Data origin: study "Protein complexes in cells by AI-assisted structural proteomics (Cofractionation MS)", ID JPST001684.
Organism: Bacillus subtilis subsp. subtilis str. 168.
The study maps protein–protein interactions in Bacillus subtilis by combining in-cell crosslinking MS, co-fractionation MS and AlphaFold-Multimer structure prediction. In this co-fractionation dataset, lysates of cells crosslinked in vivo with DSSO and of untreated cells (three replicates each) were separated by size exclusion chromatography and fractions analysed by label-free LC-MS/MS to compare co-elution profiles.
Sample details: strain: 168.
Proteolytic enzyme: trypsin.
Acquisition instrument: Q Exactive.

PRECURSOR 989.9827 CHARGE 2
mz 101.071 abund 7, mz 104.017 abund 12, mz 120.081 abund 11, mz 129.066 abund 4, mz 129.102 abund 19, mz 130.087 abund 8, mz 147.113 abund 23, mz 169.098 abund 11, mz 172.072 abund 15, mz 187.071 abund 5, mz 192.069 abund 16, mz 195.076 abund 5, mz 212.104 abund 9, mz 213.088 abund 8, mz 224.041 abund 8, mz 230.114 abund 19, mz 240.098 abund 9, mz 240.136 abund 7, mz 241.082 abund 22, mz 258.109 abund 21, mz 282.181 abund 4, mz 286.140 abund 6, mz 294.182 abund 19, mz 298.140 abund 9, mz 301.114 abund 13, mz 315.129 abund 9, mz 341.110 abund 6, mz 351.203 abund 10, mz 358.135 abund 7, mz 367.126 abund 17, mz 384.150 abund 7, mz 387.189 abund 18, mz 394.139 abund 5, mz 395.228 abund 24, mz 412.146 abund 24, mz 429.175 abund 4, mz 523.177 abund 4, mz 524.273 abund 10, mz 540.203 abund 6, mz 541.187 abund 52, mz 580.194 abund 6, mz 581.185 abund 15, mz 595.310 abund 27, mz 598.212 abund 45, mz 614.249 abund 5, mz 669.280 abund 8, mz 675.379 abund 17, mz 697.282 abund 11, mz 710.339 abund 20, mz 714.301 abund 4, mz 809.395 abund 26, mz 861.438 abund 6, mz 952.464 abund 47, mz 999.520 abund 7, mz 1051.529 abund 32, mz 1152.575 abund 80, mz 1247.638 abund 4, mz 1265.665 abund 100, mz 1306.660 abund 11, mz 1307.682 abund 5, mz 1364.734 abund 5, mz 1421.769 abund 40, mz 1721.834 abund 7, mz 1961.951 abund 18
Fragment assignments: {"147.113": "y1", "294.182": "y2", "395.228": "y3", "524.273": "y4", "595.310": "y5", "710.339": "y6", "809.395": "y7", "952.464": "y8", "1051.529": "y9", "1152.575": "y10", "1265.665": "y11", "1364.734": "y12", "1421.769": "y13", "1721.834": "y16", "861.438": "y16(2+)", "258.109": "b2", "315.129": "b3", "429.175": "b4", "714.301": "b7", "129.102": "y1-H2O", "130.087": "y1-NH3", "1247.638": "y11-H2O", "240.098": "b2-H2O", "241.082": "b2-NH3", "412.146": "b4-NH3", "540.203": "b5-H2O", "541.187": "b5-NH3", "598.212": "b6-NH3", "697.282": "b7-NH3", "101.071": "a1", "230.114": "a2", "172.072": "internal GN", "187.071": "internal EG", "286.140": "internal EGV", "301.114": "internal EGN", "358.135": "internal GNEG", "120.081": "imm F"}
ID: QEGNEGVLTVE(me)VDAETFK
Match confidence: 0.90
Runners-up: none found
Modifications: methylation on E11 | Formula: C85H135N21O33 | Error: -1.1 ppm | Protein match: Trigger factor (tig, P80698) | Protein positions: 8-25 | Organism: Bacillus subtilis | Order taken from the database: Q1-E2